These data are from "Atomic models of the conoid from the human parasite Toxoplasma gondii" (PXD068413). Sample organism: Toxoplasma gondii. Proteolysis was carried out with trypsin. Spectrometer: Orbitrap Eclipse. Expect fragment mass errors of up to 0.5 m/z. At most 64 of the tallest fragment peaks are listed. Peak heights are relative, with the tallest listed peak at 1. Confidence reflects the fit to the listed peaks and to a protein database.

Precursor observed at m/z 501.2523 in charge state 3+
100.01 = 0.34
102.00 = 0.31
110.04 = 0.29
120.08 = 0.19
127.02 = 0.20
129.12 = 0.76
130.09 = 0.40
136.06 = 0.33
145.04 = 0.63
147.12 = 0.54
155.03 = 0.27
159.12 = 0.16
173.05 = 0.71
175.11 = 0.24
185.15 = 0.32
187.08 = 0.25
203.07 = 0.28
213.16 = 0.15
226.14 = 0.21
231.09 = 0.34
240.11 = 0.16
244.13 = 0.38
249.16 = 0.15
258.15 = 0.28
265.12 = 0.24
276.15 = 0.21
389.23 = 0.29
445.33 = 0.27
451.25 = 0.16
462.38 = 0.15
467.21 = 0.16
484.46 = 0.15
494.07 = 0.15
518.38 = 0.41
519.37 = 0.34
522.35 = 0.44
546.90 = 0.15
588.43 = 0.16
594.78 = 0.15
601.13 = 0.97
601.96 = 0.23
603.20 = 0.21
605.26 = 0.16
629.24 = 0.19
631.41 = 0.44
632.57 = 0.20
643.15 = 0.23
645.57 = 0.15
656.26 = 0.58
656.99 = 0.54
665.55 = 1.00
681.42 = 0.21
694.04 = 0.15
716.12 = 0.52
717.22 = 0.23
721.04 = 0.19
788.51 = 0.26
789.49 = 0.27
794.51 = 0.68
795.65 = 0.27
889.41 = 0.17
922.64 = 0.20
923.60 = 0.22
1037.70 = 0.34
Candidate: ATEYDKYLELEK
How sure: 99%
Not ruled out: none in contention
PTMs: none; Share of listed intensity explained: 45%; Cleavages seen: 11 of 11; Protein's organism: Toxoplasma gondii; Observed mass: 1500.735 Da
Peak annotations:
  147.12 y1
  276.15 y2
  389.23 y3
  518.38 y4
  631.41 y5
  794.51 y6
  922.64 y7
  1037.70 y8
  601.13 y9^2
  665.55 y10^2
  716.12 y11^2
  173.05 b2
  129.12 y1-H2O
  258.15 y2-H2O
  155.03 b2-H2O
  145.04 a2
  136.06 immonium Y
  632.57 y5 M+1
  795.65 y6 M+1